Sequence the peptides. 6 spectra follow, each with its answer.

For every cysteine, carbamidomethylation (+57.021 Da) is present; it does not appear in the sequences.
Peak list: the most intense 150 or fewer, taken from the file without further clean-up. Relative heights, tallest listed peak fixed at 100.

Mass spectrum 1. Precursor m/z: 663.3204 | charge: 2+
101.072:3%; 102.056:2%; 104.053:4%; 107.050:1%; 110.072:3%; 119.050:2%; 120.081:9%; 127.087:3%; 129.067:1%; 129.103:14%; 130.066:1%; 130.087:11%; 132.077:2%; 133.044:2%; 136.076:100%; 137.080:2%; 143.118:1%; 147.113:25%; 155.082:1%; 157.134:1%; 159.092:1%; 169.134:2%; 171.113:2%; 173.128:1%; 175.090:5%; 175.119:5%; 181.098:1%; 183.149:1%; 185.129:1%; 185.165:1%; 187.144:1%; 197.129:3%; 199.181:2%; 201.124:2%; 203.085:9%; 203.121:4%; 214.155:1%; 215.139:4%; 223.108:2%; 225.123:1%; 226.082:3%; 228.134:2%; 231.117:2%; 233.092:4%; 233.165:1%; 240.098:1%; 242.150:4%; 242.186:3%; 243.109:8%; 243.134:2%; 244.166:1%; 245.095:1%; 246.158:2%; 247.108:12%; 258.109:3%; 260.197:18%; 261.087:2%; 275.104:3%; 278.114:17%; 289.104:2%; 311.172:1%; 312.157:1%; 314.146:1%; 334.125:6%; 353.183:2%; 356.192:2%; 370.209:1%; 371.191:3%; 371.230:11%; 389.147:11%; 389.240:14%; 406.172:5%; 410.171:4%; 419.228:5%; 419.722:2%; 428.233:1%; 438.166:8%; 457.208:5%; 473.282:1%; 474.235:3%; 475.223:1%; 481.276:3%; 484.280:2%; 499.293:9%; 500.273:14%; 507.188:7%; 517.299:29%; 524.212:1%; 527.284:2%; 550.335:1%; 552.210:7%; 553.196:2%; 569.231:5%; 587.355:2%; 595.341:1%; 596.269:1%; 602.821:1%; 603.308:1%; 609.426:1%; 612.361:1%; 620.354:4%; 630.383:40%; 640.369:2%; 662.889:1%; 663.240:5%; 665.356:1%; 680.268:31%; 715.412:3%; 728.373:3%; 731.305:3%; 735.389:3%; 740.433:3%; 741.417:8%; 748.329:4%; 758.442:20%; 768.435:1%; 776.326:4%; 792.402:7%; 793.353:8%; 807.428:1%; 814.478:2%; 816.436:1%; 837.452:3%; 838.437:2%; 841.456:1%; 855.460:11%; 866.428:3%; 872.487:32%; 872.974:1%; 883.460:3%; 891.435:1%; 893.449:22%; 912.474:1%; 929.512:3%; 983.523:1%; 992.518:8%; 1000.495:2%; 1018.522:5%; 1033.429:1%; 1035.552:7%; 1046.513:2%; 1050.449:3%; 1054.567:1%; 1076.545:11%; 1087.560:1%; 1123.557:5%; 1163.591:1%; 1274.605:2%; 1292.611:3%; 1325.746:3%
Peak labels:
- y1+ +R, 175.119
- y5+, 473.282
- y6+ +F, 620.354
- y8+ +GD, 792.402
- y9+ +T, 893.449
- y10+ +V, 992.518
- y11+ +M, 1123.557
- b2+ +AM, 203.085
- b3+ +M, 334.125
- a2+, 175.090
- Imm-M, 104.053
- Imm-F, 120.081
Peptide: AMMVTGDFALGGR
ID confidence: strong
Competing matches: n/a
Calculated monoisotopic mass: 1324.6268 Da; Share of listed intensity explained: 11%

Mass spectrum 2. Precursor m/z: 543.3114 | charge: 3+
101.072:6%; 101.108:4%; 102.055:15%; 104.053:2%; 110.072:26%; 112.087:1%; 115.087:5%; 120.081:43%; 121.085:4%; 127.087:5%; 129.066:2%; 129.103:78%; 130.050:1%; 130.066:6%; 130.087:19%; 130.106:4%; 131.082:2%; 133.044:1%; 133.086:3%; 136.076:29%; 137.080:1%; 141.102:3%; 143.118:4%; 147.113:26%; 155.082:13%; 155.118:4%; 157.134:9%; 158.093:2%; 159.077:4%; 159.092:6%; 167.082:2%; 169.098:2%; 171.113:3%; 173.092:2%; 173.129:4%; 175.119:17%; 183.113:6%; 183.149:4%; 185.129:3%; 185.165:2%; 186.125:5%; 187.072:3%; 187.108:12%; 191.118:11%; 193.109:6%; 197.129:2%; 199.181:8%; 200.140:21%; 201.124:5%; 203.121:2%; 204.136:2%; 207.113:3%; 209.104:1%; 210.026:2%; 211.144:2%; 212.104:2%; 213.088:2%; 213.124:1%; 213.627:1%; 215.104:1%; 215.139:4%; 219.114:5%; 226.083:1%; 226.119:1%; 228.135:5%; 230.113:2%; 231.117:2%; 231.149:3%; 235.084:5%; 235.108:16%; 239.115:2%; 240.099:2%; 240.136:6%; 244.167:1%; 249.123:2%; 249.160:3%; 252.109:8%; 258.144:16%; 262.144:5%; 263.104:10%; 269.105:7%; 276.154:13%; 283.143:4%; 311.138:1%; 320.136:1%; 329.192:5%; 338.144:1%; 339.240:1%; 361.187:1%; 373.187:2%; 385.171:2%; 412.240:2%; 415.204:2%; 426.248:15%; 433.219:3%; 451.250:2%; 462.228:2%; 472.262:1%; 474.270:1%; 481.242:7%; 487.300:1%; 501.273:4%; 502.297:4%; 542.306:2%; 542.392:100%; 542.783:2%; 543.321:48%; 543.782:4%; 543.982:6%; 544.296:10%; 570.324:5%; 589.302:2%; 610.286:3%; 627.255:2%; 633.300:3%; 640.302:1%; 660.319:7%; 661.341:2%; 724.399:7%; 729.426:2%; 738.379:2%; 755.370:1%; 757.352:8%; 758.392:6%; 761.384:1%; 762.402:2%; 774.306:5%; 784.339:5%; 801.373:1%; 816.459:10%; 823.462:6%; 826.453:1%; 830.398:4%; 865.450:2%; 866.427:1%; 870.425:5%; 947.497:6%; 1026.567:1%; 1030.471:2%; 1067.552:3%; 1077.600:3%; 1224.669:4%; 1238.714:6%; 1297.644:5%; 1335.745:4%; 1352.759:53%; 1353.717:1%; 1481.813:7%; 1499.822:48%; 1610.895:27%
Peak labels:
- y1+ +K, 147.113
- y2+ +E, 276.154
- y6+, 660.319
- y9+ +RPL, 1026.567
- y10++ +L, 570.324
- y11+ +V, 1238.714
- y13+ +FN, 1499.822
- b12+, 1352.759
- b13+ +E, 1481.813
- y1-H2O+, 129.103
- y1-NH3+, 130.087
- y2-H2O+, 258.144
- y2-NH3++, 130.066
- b3-NH3+, 373.187
- b4-NH3+, 472.262
- b12-NH3+, 1335.745
- a1+, 101.108
- int FNV, 361.187
- int PTGE, 385.171
- int FNVL, 474.270
- Imm-E, 102.055
- Imm-R-NH3, 112.087
- Imm-F, 120.081
- Imm-F 13C, 121.085
Peptide: KFNVLRPLPTGEEK
ID confidence: very strong
Competing matches: n/a
Calculated monoisotopic mass: 1626.9093 Da; Share of listed intensity explained: 34%

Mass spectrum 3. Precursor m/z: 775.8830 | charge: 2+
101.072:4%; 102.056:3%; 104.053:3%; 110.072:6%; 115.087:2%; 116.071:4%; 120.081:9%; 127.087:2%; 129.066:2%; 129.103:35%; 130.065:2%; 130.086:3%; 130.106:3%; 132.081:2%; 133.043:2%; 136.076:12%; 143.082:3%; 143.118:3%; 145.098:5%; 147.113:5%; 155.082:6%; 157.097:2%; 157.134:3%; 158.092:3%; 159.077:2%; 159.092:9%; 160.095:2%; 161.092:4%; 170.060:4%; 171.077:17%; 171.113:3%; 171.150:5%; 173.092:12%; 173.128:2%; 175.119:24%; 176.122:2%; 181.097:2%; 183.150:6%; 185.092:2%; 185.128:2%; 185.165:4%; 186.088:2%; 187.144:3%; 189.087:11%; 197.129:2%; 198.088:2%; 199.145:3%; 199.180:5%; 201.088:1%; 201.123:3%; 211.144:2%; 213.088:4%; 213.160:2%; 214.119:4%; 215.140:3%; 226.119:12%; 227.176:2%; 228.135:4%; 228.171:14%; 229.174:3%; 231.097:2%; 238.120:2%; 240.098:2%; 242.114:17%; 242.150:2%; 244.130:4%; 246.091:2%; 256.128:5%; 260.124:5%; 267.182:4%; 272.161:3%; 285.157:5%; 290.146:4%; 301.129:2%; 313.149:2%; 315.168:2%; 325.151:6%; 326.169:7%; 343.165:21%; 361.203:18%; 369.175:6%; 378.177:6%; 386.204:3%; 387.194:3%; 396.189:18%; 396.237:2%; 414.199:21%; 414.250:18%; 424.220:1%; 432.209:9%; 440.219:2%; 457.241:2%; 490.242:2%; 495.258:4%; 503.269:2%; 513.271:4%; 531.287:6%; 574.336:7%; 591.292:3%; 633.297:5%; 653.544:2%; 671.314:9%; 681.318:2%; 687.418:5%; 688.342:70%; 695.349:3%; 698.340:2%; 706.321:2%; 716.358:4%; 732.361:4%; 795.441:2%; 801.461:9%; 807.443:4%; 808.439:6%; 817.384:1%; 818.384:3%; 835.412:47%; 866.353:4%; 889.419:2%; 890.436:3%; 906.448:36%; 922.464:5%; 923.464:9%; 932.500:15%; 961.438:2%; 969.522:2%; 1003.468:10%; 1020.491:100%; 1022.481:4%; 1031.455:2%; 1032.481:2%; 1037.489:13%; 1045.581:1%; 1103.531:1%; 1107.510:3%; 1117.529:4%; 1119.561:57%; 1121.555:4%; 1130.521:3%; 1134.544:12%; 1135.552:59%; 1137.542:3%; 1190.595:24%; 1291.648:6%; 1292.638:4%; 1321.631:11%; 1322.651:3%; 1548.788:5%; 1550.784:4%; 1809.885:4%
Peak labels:
- y1+ +R, 175.119
- y2+ +W, 361.203
- y3+ +E, 490.242
- y4+ +T, 591.292
- y5+ +P, 688.342
- y6+ +F, 835.412
- y7+ +A, 906.448
- y8+ +N, 1020.491
- y9+ +V, 1119.561
- y10+ +A, 1190.595
- y11+ +T, 1291.648
- b2+ +ST, 189.087
- b3+ +A, 260.124
- b5+ +TA, 432.209
- b8+ +VNA, 716.358
- y1-NH3+, 158.092
- y5-NH3+, 671.314
- y6-NH3+, 818.384
- y7-NH3+, 889.419
- y8-NH3+, 1003.468
- b2-H2O+, 171.077
- b3-H2O+, 242.114
- b4-H2O+, 343.165
- b5-H2O+, 414.199
- b6-H2O+, 513.271
- a2+, 161.092
- int AV-CO, 143.118
- int TA-CO, 145.098
- int TA-H2O, 155.082
- int AV, 171.113
- int TA, 173.092
- int NA, 186.088
- int TE-H2O, 213.088
- int VN, 214.119
- int ATA-H2O, 226.119
- int TE, 231.097
- int ATA, 244.130
- int TAV, 272.161
- int AVN, 285.157
- int TAVN, 386.204
- Imm-E, 102.056
- Imm-F, 120.081
- Imm-W, 159.092
- Imm-W 13C, 160.095
- y1+ 13C, 176.122
Peptide: STATAVNAFPTEWR
ID confidence: very strong
Competing matches: n/a
Calculated monoisotopic mass: 1549.7525 Da; Share of listed intensity explained: 55%

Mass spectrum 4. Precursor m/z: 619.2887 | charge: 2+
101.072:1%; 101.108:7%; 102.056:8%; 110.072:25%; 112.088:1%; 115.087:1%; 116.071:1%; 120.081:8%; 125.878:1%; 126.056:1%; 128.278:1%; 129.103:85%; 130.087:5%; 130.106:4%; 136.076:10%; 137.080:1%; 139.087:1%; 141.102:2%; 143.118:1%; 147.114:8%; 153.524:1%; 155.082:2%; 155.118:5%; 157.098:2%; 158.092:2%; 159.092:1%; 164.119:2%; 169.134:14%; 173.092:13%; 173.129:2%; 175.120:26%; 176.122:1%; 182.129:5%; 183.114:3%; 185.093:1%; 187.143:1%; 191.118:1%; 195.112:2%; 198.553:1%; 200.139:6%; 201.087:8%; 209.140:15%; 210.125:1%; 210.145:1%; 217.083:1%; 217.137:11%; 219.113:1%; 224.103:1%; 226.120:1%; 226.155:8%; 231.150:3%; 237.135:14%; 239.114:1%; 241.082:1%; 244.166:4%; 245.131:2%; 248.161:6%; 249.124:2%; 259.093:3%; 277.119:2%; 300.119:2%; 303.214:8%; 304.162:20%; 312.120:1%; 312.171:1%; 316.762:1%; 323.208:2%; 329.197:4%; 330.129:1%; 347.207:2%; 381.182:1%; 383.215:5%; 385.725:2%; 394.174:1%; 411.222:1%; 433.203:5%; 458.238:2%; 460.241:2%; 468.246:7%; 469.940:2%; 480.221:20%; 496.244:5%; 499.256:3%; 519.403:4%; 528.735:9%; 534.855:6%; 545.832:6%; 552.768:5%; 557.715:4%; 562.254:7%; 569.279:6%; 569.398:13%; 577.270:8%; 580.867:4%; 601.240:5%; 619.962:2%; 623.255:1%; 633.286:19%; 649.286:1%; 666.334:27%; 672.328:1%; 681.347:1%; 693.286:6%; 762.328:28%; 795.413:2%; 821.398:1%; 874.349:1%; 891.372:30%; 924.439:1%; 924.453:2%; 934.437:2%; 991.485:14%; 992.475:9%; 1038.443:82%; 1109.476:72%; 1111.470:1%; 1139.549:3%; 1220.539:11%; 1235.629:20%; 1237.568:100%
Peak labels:
- y1+ +R, 175.120
- y2+ +E, 304.162
- y3+ +E, 433.203
- y4+ +E, 562.254
- y5+ +A, 633.286
- y6+ +E, 762.328
- y7+ +E, 891.372
- y8+ +F, 1038.443
- y9+ +A, 1109.476
- b2+ +KA, 200.139
- b3+ +F, 347.207
- y1-NH3+, 158.092
- y7-NH3+, 874.349
- b2-H2O+, 182.129
- b2-NH3+, 183.114
- b3-H2O+, 329.197
- b4-H2O+, 458.238
- a1+, 101.108
- p+, 1237.568
- int EEA-H2O, 312.120
- int EEA, 330.129
- Imm-E, 102.056
- Imm-R-NH3, 112.088
- Imm-F, 120.081
- y1+ 13C, 176.122
Peptide: KAFEEAEEER
ID confidence: very strong
Competing matches: n/a
Calculated monoisotopic mass: 1236.5622 Da; Share of listed intensity explained: 46%

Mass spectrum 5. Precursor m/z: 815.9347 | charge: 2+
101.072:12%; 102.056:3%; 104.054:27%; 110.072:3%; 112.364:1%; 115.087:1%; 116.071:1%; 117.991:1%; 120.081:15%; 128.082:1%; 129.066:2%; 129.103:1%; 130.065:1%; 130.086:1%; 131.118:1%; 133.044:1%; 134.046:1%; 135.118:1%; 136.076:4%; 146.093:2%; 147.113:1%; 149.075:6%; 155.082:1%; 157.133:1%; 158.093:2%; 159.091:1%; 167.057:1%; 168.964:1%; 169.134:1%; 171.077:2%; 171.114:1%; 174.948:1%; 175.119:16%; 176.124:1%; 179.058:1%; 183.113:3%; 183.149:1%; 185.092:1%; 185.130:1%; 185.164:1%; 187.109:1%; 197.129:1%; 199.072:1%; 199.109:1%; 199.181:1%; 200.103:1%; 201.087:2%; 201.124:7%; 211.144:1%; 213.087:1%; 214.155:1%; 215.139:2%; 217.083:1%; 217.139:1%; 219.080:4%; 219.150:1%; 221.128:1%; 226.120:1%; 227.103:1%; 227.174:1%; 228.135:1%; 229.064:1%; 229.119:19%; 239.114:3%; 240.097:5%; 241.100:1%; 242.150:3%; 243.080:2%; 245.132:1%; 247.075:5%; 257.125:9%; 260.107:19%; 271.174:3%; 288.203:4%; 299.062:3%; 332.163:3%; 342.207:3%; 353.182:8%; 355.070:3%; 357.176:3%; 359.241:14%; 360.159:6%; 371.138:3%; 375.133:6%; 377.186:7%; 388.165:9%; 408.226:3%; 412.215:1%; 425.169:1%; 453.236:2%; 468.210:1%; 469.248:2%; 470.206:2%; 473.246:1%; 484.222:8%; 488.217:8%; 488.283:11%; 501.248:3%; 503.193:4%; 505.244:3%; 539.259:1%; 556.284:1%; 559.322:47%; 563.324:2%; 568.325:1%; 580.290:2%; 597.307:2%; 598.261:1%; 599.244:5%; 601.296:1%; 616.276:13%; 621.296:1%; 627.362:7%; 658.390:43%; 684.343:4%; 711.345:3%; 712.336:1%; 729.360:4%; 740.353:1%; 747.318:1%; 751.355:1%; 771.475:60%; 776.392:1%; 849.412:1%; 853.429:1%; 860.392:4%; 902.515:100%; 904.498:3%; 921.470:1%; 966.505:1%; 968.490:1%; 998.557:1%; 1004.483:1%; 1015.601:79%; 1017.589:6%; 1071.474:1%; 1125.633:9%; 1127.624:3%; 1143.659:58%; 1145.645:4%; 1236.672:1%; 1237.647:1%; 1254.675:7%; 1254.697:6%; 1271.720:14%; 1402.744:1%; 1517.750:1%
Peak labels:
- y1+ +R, 175.119
- y2+ +L, 288.203
- y3+ +A, 359.241
- y4+ +E, 488.283
- y5+ +A, 559.322
- y6+ +V, 658.390
- y7+ +L, 771.475
- y8+ +M, 902.515
- y9+ +L, 1015.601
- y10+ +Q, 1143.659
- y11+ +Q, 1271.720
- y12+ +M, 1402.744
- b2+ +LD, 229.119
- b3+ +M, 360.159
- b4+ +Q, 488.217
- b5+ +Q, 616.276
- b6+ +L, 729.360
- b7+ +M, 860.392
- y1-NH3+, 158.093
- y2-NH3+, 271.174
- y10-H2O++, 563.324
- y11-NH3+, 1254.697
- y11-H2O++, 627.362
- b4-H2O+, 470.206
- b5-H2O+, 598.261
- b5-NH3+, 599.244
- b6-H2O+, 711.345
- b6-NH3+, 712.336
- a2+, 201.124
- a3+, 332.163
- int AL-CO, 157.133
- int VA, 171.114
- int AL, 185.130
- int AE, 201.087
- int QL-CO, 214.155
- int LM-CO, 217.139
- int DM-CO, 219.080
- int QL, 242.150
- int LM, 245.132
- int DM, 247.075
- int QQ, 257.125
- int MQ, 260.107
- int DMQ, 375.133
- int MQQ, 388.165
- int MQQL, 501.248
- int DMQQ, 503.193
- Imm-Q, 101.072
- Imm-E, 102.056
- Imm-M, 104.054
- y1+ 13C, 176.124
Peptide: LDMQQLMLVAEALR
ID confidence: very strong
Competing matches: n/a
Calculated monoisotopic mass: 1629.8582 Da; Share of listed intensity explained: 79%

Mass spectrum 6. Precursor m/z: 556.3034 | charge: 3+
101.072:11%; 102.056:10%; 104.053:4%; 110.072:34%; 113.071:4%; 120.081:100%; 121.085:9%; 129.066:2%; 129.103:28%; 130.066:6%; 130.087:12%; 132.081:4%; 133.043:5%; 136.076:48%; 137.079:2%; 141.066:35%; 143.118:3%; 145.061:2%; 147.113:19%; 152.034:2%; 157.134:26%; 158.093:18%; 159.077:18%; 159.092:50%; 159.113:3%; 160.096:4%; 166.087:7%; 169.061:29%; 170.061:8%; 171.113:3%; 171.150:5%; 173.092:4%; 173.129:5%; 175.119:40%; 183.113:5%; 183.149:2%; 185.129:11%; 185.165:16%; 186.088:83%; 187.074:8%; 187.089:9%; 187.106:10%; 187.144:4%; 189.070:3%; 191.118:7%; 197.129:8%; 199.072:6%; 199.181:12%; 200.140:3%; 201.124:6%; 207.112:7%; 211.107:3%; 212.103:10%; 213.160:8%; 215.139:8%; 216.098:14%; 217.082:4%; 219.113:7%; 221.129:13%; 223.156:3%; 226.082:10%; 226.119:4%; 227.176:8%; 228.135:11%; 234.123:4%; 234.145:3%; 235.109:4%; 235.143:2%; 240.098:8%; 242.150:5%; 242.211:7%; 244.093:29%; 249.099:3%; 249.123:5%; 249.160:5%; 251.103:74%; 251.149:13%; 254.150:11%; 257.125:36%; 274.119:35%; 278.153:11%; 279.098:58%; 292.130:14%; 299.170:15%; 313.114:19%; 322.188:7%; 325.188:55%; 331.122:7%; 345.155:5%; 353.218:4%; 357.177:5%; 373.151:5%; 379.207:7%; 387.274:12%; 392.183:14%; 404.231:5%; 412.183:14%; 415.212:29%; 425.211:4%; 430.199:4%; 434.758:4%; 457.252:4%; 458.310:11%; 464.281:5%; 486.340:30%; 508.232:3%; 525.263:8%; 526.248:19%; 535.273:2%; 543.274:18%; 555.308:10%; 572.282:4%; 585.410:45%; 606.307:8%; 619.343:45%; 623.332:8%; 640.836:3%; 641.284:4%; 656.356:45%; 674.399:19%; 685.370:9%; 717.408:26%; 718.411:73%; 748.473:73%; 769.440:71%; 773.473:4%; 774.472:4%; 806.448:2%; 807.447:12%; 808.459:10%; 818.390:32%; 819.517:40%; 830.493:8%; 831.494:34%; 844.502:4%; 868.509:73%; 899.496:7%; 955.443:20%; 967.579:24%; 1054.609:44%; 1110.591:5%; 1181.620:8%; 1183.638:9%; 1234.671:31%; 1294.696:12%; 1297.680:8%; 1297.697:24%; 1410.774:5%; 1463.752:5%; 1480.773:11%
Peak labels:
- y1+ +K, 147.113
- y2+ +M, 278.153
- y3+ +H, 415.212
- y4+ +Q, 543.274
- y5+ +L, 656.356
- y6+ +L, 769.440
- y7+ +V, 868.509
- y7++, 434.758
- y8+ +V, 967.579
- y9+ +S, 1054.609
- y11+ +NE, 1297.697
- y12+ +I, 1410.774
- b2+ +AN, 186.088
- b3+ +A, 257.125
- y1-H2O+, 129.103
- y1-NH3+, 130.087
- y4-H2O+, 525.263
- y4-NH3+, 526.248
- y11-NH3++, 640.836
- b2-NH3+, 169.061
- b3-NH3+, 240.098
- b12-H2O+, 1234.671
- a2+, 158.093
- int NAI, 299.170
- int INE, 357.177
- int LQH, 379.207
- Imm-Q, 101.072
- Imm-E, 102.056
- Imm-M, 104.053
- Imm-H, 110.072
- b2+ 13C, 187.089
Peptide: ANAINESVVLLQHMK
ID confidence: very strong
Competing matches: n/a
Calculated monoisotopic mass: 1665.8872 Da; Share of listed intensity explained: 31%

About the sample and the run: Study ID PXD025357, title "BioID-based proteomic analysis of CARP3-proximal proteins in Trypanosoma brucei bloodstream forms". Organism of origin: Trypanosoma brucei. Digest: trypsin. For these measurements the instrument was Q Exactive. Fragment peaks have been charge-reduced to 1+ wherever their charge could be determined.